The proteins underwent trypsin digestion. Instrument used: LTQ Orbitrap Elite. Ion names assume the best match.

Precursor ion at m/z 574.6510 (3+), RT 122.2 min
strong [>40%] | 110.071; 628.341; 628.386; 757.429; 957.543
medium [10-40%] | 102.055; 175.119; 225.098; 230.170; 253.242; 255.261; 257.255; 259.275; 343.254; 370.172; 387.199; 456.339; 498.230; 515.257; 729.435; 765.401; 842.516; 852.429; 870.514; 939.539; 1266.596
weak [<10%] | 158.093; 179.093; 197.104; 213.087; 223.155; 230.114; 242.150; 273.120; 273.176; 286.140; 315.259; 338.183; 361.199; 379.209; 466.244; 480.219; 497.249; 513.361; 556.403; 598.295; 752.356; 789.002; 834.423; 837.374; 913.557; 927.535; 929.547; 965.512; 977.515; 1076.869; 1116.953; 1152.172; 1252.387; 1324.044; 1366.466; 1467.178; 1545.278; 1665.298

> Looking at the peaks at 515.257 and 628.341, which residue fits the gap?
The residue matching the gap of 113.084 is leucine or isoleucine (L/I), residue mass 113.084.

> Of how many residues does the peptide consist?
13 amino acid residues.

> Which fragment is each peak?
y1 = 175.119; y3 = 387.199; y4 = 515.257; y5 = 628.341; y6 = 765.401; y7 = 852.429; y8 = 965.512; y11 = 1266.596; b1 = 343.254; b2 = 456.339; b3 = 513.361; b4 = 628.386; b5 = 757.429; b6 = 870.514; b7 = 957.543; y1-NH3 = 158.093; y2-NH3 = 273.120; y3-NH3 = 370.172; y4-H2O = 497.249; y4-NH3 = 498.230; y7-H2O = 834.423; b7-H2O = 939.539; a1 = 315.259; a5 = 729.435; a6 = 842.516; a7 = 929.547; int(SH-CO) = 197.104; int(PD) = 213.087; int(SH) = 225.098; int(IQ) = 242.150; int(IGD) = 286.140; int(LSH) = 338.183; int(HIQ) = 379.209; int(SHIQ) = 466.244; imm. E = 102.055; imm. H = 110.071; tag ion = 230.170

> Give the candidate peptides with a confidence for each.
(tmt)-IIGDELSHIQPDR
ID confidence: near certain

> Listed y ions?
y1, y3, y4, y5, y6, y7, y8 and y11.

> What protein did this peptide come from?
DUF5580 domain-containing protein (MGAL_10B053419, A0A8B6D7Z3), residues 295 to 307.